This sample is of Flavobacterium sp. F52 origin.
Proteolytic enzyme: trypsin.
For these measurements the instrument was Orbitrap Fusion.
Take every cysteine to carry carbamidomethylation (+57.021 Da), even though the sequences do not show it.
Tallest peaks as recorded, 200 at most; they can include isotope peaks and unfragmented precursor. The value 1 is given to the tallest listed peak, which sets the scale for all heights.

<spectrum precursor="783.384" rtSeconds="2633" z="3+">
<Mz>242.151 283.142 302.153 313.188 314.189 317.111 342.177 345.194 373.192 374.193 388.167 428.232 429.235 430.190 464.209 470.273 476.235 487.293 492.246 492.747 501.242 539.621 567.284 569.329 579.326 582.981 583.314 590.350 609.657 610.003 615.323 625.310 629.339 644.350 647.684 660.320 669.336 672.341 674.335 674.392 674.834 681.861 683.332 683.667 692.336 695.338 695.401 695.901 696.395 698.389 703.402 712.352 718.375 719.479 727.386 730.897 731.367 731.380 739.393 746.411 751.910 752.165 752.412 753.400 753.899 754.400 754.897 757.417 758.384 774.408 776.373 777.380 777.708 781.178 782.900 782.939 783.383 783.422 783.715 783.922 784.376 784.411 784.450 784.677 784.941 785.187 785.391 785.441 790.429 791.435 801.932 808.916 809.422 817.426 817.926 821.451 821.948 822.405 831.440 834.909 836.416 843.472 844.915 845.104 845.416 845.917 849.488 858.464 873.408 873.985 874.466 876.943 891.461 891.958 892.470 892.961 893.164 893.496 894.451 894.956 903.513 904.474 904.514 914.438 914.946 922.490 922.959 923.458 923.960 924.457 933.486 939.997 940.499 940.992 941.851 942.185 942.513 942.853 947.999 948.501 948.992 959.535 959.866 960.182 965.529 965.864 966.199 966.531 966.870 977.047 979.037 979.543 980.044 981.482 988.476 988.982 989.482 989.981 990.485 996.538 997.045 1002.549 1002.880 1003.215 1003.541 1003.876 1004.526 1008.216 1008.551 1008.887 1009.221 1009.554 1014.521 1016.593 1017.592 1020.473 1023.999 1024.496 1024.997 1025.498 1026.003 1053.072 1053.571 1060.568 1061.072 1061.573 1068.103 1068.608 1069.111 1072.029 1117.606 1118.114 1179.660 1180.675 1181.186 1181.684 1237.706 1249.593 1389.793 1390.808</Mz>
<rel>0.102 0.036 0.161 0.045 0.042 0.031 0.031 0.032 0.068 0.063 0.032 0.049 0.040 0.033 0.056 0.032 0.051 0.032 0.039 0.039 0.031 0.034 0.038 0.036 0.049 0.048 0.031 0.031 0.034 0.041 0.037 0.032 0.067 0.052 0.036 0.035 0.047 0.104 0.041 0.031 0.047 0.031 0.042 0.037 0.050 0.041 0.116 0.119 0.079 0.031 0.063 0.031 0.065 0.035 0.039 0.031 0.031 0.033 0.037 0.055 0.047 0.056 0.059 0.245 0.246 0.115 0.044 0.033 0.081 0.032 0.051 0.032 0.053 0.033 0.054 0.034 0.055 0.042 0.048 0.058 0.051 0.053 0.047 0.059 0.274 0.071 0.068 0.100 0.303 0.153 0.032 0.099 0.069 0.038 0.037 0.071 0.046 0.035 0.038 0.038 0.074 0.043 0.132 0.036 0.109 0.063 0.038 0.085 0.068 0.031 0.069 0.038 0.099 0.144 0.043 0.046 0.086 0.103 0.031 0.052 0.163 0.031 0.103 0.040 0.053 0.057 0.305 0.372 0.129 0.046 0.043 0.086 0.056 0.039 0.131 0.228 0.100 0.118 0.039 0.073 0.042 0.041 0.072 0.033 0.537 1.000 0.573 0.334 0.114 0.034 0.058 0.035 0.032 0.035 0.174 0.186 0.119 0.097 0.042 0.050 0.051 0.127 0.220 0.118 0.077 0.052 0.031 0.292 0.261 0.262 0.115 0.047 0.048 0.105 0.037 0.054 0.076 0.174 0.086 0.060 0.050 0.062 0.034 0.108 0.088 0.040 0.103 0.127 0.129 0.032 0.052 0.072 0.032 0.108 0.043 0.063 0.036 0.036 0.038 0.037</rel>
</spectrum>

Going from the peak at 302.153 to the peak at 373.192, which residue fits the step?
The gap is 71.039, which matches alanine (A), residue mass 71.037.

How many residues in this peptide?
Residues: 20.

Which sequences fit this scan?
MGLAMGVNNLVDIFDEKYYR (99%)

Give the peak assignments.
302.15 b3; 345.19 a4; 373.19 b4; 501.24 y3; 567.28 y8++; 629.34 y4; 660.32 b7; 674.34 y10++; 674.83 y10++ 13C; 758.38 y5; 777.71 precursor-NH3+++; 783.38 precursor+++; 783.72 precursor+++ 13C; 844.92 y13++; 845.42 y13++ 13C; 845.92 y13++ 13C2; 873.41 y6; 894.45 y14++; 894.96 y14++ 13C; 914.44 y15-NH3++; 914.95 y15-NH3++ 13C; 922.96 y15++; 923.46 y15++ 13C; 923.96 y15++ 13C2; 924.46 y15++ 13C3; 988.48 y16++; 988.98 y16++ 13C; 989.48 y16++ 13C2; 989.98 y16++ 13C3; 1020.47 y7; 1024.00 y17++; 1024.50 y17++ 13C; 1025.00 y17++ 13C2; 1025.50 y17++ 13C3; 1072.03 y18-NH3++

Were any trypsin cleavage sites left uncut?
1, located after K17.

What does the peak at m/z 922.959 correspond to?
What appears at m/z 922.959 is y15++, namely the last 15 residues (GVNNLVDIFDEKYYR), charge 2+.